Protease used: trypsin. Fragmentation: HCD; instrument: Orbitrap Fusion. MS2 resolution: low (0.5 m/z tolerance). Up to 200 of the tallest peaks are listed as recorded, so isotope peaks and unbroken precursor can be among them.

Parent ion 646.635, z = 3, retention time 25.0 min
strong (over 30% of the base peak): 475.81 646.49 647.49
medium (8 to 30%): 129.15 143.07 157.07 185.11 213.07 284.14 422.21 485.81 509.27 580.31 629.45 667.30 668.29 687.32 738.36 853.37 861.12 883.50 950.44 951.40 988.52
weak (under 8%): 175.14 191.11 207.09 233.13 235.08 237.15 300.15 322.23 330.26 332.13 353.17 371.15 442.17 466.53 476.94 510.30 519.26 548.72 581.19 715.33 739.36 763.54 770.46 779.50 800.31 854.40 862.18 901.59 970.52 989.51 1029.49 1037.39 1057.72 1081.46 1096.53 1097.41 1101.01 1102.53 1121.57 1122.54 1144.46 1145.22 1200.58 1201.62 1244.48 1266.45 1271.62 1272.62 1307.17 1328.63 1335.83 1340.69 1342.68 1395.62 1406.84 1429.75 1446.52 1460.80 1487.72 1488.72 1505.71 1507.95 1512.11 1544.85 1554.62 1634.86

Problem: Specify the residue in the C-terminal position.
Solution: That is arginine (R).

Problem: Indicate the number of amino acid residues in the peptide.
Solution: Residue count: 20.

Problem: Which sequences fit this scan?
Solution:
* KDLTGGDLTSPDASASSCGR, high, 99%

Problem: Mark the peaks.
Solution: 157.07 y1-H2O, 175.14 y1, 422.21 y4, 475.81 y10²⁺, 485.81 b10-H2O²⁺, 509.27 y5, 519.26 y11²⁺, 580.31 y6, 581.19 y6 M+1, 667.30 y7, 668.29 y7 M+1, 687.32 b7, 715.33 b15²⁺, 738.36 y8, 739.36 y8 M+1, 800.31 b8, 853.37 y9, 854.40 y9 M+1, 883.50 b9-H2O, 901.59 b9, 950.44 y10, 951.40 y10 M+1, 970.52 b10-H2O, 988.52 b10, 989.51 b10 M+1, 1037.39 y11, 1121.57 y12-NH3, 1122.54 y12-NH3 M+1, 1200.58 b12, 1201.62 b12 M+1, 1271.62 b13, 1272.62 b13 M+1, 1429.75 b15

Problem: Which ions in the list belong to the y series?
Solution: y1, y4, y5, y6, y7, y8, y9, y10 and y11.

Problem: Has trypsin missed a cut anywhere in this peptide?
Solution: The enzyme failed to cut after K1, giving a count of 1.